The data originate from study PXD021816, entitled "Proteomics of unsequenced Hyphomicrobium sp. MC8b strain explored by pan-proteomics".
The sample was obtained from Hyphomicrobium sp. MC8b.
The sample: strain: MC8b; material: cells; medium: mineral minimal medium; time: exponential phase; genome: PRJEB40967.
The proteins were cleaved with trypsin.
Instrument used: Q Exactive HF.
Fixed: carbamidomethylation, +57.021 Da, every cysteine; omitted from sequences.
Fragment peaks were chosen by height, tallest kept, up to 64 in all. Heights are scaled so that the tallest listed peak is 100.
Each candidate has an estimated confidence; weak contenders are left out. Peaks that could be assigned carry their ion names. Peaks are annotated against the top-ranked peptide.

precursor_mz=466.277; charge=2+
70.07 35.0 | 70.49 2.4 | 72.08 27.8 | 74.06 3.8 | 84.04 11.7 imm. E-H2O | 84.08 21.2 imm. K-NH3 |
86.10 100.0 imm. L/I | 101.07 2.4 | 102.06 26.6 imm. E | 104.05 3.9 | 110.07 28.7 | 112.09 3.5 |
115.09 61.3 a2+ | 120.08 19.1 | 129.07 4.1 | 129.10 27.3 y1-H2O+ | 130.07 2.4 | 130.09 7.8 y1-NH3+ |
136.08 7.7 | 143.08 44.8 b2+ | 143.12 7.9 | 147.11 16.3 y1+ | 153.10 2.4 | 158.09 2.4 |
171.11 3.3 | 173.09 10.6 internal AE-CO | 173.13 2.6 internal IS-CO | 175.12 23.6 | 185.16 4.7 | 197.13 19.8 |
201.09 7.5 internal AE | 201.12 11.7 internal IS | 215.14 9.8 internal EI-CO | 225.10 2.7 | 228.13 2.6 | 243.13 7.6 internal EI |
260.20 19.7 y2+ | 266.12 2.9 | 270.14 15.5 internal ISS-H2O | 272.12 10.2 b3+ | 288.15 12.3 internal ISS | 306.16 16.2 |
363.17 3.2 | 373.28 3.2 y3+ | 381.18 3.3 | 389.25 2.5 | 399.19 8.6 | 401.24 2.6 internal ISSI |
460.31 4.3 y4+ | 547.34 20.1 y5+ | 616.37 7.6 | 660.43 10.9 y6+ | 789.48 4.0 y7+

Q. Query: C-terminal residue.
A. Lysine, K.

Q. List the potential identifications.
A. AAEISSILK [very strong]

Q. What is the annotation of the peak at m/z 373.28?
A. What appears at m/z 373.28 is y3+, namely the last 3 residues (ILK), charge 1+.

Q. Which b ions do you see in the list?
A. b2 and b3.

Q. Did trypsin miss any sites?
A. Zero missed sites.